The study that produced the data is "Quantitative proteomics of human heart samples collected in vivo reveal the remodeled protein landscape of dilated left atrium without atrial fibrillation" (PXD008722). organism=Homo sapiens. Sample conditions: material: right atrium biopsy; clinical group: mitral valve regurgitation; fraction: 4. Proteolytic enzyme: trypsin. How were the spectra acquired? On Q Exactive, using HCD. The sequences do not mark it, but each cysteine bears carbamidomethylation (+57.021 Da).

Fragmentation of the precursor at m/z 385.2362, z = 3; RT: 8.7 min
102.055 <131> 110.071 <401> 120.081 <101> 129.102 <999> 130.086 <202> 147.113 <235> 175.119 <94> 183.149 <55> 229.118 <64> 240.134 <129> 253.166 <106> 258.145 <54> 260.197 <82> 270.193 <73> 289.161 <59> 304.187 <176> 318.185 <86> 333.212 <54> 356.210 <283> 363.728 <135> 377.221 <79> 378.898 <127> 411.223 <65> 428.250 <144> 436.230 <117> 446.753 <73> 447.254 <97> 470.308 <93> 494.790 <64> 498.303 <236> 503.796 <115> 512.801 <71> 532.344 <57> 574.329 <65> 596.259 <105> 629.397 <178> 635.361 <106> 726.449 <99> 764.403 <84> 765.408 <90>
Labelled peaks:
- y1 +K, 147.113
- y3 +VS, 333.212
- y5 +AK, 532.344
- y6 +P, 629.397
- y7 +P, 726.449
- y7^2, 363.728
- b4, 428.250
- y1-18, 129.102
- y1-17, 130.086
- b4-17, 411.223
- imm(E), 102.055
Assignment: KVEAPPAKVSK
Reliability: 0.98
Could also be: none
Mods: none; Theoretical neutral mass: 1152.6867 Da; Intensity explained: 41%; Protein: Titin (TTN, Q8WZ42); Location: 11214-11224; Observed mass: 1152.687 Da